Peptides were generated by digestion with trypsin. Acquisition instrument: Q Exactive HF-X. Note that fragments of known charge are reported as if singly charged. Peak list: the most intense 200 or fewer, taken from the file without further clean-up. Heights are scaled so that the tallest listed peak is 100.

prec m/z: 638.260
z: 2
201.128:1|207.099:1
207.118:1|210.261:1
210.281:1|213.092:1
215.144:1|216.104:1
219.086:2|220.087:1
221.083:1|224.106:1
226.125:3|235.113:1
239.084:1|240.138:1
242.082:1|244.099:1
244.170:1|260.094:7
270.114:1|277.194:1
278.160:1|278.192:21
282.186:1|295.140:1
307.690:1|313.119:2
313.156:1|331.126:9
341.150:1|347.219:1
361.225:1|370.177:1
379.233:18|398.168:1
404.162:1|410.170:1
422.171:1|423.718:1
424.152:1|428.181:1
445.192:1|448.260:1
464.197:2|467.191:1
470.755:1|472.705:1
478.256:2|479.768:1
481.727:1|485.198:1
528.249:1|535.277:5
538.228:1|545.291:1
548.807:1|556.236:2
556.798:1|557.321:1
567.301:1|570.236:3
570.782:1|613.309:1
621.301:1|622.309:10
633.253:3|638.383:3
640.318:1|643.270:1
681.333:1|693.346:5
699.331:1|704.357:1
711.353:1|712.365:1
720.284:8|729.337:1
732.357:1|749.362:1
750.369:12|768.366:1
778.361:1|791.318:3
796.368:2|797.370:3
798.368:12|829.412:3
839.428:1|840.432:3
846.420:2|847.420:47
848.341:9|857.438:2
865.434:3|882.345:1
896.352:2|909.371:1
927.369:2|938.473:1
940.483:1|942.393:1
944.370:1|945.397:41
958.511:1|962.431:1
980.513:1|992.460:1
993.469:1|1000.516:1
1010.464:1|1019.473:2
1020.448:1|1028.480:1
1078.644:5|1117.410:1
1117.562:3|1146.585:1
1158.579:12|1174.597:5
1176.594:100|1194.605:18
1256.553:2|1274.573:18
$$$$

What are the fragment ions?
278.192 y2 +PR[Label:13C(6)]; 445.192 y3 +S[Phospho]; 633.253 y5 +GM; 720.284 y6 +S; 791.318 y7 +A; 848.341 y8 +G; 945.397 y9 +P; 331.126 b4; 428.181 b5 +P; 485.198 b6 +G; 556.236 b7 +A; 643.270 b8 +S; 347.219 y3-H3PO4; 478.256 y4-H3PO4; 535.277 y5-H3PO4; 622.309 y6-H3PO4; 693.346 y7-H3PO4; 750.369 y8-H3PO4; 847.420 y9-H3PO4; 464.197 y9-H2O++; 481.727 y10-H3PO4++; 1019.473 y11-H3PO4; 313.119 b4-H2O; 410.170 b5-H2O; 467.191 b6-H2O; 538.228 b7-H2O

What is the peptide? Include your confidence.
ASGDPGASGMS[Phospho]PR[Label:13C(6)] [0.99]

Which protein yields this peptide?
Putative RNA-binding protein 15B (RBM15B, Q8NDT2), residues 99 to 111.

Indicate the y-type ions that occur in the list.
y2, y3, y5, y6, y7, y8 and y9.